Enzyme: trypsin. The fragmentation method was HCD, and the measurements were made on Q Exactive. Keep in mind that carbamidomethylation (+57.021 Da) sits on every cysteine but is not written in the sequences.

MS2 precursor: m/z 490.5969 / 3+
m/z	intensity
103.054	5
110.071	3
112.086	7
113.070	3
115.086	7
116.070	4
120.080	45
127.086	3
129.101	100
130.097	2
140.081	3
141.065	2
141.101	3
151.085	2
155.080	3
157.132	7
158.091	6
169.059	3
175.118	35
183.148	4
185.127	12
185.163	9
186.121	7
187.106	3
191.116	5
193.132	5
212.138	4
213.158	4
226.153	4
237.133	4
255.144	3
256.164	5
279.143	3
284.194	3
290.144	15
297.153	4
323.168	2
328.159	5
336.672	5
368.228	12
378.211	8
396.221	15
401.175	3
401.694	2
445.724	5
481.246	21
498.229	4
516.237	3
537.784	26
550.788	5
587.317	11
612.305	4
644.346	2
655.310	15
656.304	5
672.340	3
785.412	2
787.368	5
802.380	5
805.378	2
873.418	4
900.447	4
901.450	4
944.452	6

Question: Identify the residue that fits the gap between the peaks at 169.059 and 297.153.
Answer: They sit 128.094 apart, and that matches lysine (K) (residue mass 128.095).

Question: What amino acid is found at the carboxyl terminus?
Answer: R (arginine).

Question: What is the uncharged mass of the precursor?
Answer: In daltons, 1468.769, from (m/z − 1.00728) × 3.

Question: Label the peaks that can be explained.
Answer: 175.12 -> y1 | 290.14 -> y2 | 672.34 -> y5 | 336.67 -> y5²⁺ | 445.72 -> y7²⁺ | 481.25 -> y8²⁺ | 537.78 -> y9²⁺ | 587.32 -> y10²⁺ | 169.06 -> b2 | 297.15 -> b3 | 396.22 -> b4 | 158.09 -> y1-NH3 | 401.18 -> y3-H2O | 655.31 -> y5-NH3 | 328.16 -> y5-NH3²⁺ | 802.38 -> y6-NH3 | 401.69 -> y6-NH3²⁺ | 873.42 -> y7-NH3 | 944.45 -> y8-NH3 | 279.14 -> b3-H2O | 378.21 -> b4-H2O | 141.07 -> a2 | 368.23 -> a4 | 157.13 -> int IA-CO | 185.13 -> int IA | 185.16 -> int VI-CO | 186.12 -> int GK | 213.16 -> int VI | 256.16 -> int IAA | 284.19 -> int VIA | 498.23 -> int PRED | 112.09 -> immonium R-NH3 | 120.08 -> immonium F

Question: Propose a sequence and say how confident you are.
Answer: (-17.03)-QGKVIAAFPREDR
ID confidence: very high